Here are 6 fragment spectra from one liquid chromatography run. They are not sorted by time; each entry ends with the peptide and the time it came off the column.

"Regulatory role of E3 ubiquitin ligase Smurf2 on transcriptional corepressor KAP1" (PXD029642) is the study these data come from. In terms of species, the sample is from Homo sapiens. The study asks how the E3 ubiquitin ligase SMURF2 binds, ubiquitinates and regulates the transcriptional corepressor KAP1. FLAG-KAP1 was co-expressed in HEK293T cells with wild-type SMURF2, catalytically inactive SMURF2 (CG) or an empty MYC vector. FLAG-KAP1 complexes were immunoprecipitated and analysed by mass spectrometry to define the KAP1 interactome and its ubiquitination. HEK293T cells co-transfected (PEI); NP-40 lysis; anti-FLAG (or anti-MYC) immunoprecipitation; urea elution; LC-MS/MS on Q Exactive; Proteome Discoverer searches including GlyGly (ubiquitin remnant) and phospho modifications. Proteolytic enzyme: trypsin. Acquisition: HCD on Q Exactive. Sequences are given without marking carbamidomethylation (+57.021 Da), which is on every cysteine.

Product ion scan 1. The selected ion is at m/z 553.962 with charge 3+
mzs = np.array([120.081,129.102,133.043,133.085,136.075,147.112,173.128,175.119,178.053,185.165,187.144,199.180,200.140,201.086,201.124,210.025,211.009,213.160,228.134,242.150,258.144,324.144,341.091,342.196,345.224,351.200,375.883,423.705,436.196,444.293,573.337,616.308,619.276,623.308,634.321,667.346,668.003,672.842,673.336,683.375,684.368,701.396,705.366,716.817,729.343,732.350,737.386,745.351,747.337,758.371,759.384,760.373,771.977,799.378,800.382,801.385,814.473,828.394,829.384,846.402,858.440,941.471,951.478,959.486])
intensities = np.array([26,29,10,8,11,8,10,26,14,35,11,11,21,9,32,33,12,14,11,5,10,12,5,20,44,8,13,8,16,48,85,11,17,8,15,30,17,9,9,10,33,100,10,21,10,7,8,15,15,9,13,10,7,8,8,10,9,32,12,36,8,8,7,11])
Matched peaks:
- y1 +R, 175.119
- y3 +GL, 345.224
- y4 +V, 444.293
- y5 +E, 573.337
- y6 +Q, 701.396
- y6^2+, 351.200
- y7 +L, 814.473
- b2 +NL, 228.134
- b5 +KEM, 616.308
- b6 +E, 745.351
- b7 +T, 846.402
- b7^2+, 423.705
- b8 +L, 959.486
- y6-17, 684.368
- y6-18^2+, 342.196
- b7-18, 828.394
- b8-18, 941.471
- a2, 200.140
- internal LQ, 242.150
- internal KE, 258.144
Shortlist: {"NLKEMETLQEVGLR": "99%"}
Retention time: 54.0 min

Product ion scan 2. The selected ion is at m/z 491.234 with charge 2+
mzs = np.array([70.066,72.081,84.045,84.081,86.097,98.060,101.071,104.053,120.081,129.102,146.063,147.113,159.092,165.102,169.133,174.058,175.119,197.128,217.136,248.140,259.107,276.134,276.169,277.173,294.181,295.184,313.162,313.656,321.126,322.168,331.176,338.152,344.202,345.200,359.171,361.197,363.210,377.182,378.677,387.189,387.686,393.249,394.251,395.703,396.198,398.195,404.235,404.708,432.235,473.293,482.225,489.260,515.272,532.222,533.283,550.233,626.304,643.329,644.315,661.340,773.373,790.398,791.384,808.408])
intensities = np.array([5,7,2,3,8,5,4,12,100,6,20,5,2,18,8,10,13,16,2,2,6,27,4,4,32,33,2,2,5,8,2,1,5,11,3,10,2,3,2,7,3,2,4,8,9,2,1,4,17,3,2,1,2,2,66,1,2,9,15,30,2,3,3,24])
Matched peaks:
- y1 +R, 175.119
- y2 +W, 361.197
- y3 +A, 432.235
- y4 +T, 533.283
- y5 +Q, 661.340
- y5^2+, 331.176
- y6 +F, 808.408
- y6^2+, 404.708
- b1 +[Acetyl]-M, 174.058
- b2 +F, 321.126
- b4 +QT, 550.233
- y4-18, 515.272
- y5-18, 643.329
- y5-17, 644.315
- y5-18^2+, 322.168
- y6-18, 790.398
- y6-17, 791.384
- y6-18^2+, 395.703
- y6-17^2+, 396.198
- b4-18, 532.222
- a1, 146.063
- p-18^2+, 482.225
- internal FQ-28, 248.140
- internal FQ, 276.134
- internal TAW, 359.171
- internal FQT, 377.182
- imm Q-17, 84.045
- imm Q, 101.071
- imm M, 104.053
- imm F, 120.081
- imm W, 159.092
Shortlist: {"[Acetyl]-MFQTAWR": "99%"}
Retention time: 65.5 min

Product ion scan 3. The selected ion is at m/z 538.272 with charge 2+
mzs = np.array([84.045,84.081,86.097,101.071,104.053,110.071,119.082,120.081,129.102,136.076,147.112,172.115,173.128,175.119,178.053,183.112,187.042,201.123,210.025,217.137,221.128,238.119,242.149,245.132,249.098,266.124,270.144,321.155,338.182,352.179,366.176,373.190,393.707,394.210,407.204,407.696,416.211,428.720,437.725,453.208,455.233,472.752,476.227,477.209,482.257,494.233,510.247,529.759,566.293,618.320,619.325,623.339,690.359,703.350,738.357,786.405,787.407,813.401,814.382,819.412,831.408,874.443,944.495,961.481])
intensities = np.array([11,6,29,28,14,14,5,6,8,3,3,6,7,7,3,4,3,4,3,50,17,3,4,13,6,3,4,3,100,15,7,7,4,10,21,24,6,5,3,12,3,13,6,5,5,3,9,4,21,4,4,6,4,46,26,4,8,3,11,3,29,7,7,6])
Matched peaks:
- y1 +R, 175.119
- y2 +Y, 338.182
- y3 +D, 453.208
- y4 +I, 566.293
- y5 +H, 703.350
- y5^2+, 352.179
- y6 +Q, 831.408
- y6^2+, 416.211
- y7 +L, 944.495
- y7^2+, 472.752
- b2 +ML, 245.132
- b3 +Q, 373.190
- b4 +H, 510.247
- b5 +I, 623.339
- b6 +D, 738.357
- y2-17, 321.155
- y6-18, 813.401
- y6-17, 814.382
- y6-18^2+, 407.204
- y6-17^2+, 407.696
- a2, 217.137
- a4, 482.257
- p-17^2+, 529.759
- internal LQ, 242.149
- internal QH, 266.124
- internal HID, 366.176
- internal QHID, 494.233
- imm Q-17, 84.045
- imm L/I, 86.097
- imm Q, 101.071
- imm M, 104.053
- imm H, 110.071
- imm Y, 136.076
Shortlist: {"MLQHIDYR": "99%"}
Retention time: 32.9 min

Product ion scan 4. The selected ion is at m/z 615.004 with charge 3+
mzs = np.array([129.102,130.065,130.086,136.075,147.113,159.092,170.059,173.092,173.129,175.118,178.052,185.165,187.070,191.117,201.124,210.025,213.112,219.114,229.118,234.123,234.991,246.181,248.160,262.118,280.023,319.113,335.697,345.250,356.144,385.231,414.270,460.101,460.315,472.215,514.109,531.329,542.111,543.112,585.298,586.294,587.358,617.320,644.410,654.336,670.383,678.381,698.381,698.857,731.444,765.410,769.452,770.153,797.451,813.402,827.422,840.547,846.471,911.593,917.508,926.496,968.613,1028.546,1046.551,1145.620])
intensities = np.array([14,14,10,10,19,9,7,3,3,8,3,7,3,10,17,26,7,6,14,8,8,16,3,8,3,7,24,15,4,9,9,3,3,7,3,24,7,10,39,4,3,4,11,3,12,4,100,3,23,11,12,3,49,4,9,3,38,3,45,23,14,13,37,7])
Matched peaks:
- y1 +K, 147.113
- y2 +V, 246.181
- y3 +V, 345.250
- y3^2+, 173.129
- y4 +W, 531.329
- y5 +L, 644.410
- y6 +S, 731.444
- y7 +D, 846.471
- y8 +A, 917.508
- y9 +E, 1046.551
- y10 +V, 1145.620
- b4, 472.215
- b5 +I, 585.298
- b6 +L, 698.381
- b7 +V, 797.451
- b8 +E, 926.496
- y1-18, 129.102
- y1-17, 130.086
- y9-18, 1028.546
- a2, 173.092
- a6, 670.383
- a7, 769.452
- internal AD, 187.070
- internal SL, 201.124
- internal DI, 229.118
- imm W, 159.092
Shortlist: {"AERDILVEADSLWVVK": "99%"}
Retention time: 68.2 min

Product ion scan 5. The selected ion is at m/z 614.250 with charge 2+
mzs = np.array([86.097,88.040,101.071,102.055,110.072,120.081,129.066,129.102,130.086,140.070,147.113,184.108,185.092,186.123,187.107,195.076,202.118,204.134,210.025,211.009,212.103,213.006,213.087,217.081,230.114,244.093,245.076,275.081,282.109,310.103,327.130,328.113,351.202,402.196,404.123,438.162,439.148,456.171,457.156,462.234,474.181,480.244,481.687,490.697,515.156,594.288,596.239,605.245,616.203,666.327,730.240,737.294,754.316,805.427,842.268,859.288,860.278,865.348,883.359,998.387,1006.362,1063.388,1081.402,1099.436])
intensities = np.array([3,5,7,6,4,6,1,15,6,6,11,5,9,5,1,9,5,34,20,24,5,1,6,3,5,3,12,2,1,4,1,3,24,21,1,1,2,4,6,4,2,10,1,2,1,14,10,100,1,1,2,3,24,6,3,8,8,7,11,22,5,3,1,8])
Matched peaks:
- y1 +K, 147.113
- y2 +G, 204.134
- y3 +F, 351.202
- y4 +E, 480.244
- y5 +N, 594.288
- y6 +C, 754.316
- y7 +E, 883.359
- y8 +D, 998.387
- y9 +T, 1099.436
- b2 +QT, 230.114
- b4 +DE, 474.181
- y1-18, 129.102
- y1-17, 130.086
- y2-18, 186.123
- y2-17, 187.107
- y4-18, 462.234
- y6-17, 737.294
- y7-18, 865.348
- y8-18^2+, 490.697
- b2-18, 212.103
- b2-17, 213.087
- b3-18, 327.130
- b3-17, 328.113
- b4-18, 456.171
- b4-17, 457.156
- b5-18, 616.203
- b6-18, 730.240
- b7-18, 859.288
- b7-17, 860.278
- b8-18, 1006.362
- a1, 101.071
- a2, 202.118
- p-18^2+, 605.245
- internal TD, 217.081
- internal NE, 244.093
- internal DE, 245.076
- internal CN, 275.081
- internal ECN, 404.123
- imm D, 88.040
- imm E, 102.055
- imm F, 120.081
Shortlist: {"QTDECNEFGK": "99%"}
Retention time: 25.2 min

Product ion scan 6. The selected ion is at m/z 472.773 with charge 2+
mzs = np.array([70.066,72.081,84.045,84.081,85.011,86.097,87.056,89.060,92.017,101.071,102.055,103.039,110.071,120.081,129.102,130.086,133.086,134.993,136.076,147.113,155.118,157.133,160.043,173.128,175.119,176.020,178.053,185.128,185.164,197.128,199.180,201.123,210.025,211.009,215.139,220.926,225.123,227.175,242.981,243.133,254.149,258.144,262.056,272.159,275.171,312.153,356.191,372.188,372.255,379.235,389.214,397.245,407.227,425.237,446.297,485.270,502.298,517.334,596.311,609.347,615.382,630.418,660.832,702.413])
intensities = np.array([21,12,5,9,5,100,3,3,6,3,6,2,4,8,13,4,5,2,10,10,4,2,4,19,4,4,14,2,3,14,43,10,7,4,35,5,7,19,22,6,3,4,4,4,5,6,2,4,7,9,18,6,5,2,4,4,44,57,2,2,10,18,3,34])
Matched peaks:
- y1 +K, 147.113
- y2 +Q, 275.171
- y3 +N, 389.214
- y4 +L, 502.298
- y5 +I, 615.382
- y6 +S, 702.413
- b2 +EL, 243.133
- y1-18, 129.102
- y1-17, 130.086
- y2-17, 258.144
- y3-17, 372.188
- y4-17, 485.270
- b2-18, 225.123
- b3-18, 312.153
- b4-18, 425.237
- a1, 102.055
- a2, 215.139
- internal LS-28, 173.128
- internal IL-28, 199.180
- internal LS, 201.123
- internal IL, 227.175
- internal LNQ, 356.191
- imm E-18, 84.045
- imm K-17, 84.081
- imm L/I, 86.097
- imm N, 87.056
- imm Q, 101.071
Shortlist: {"ELSILNQK": "99%"}
Retention time: 43.7 min